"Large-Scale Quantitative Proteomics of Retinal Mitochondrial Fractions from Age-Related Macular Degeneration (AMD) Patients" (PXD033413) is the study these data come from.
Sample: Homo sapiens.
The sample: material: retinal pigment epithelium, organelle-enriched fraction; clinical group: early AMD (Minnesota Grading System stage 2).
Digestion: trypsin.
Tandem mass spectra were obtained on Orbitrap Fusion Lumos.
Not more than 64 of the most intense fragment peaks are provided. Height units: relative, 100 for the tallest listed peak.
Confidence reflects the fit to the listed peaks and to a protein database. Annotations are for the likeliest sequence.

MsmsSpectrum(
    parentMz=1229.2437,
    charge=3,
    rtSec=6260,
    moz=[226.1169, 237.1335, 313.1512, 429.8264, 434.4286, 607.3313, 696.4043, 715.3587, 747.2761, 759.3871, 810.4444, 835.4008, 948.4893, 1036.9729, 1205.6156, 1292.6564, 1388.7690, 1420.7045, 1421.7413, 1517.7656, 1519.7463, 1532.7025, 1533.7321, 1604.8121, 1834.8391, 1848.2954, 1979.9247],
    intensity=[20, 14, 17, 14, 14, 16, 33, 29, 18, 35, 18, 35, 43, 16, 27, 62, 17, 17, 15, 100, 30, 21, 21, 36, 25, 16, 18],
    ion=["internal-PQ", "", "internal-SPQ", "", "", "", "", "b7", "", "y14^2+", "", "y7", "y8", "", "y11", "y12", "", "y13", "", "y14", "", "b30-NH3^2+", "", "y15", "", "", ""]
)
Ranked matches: {"TDGKELAGTMDGEGTLFQTESPQSGSILTEETEVK": 0.60}
Observed mass: 3684.709 Da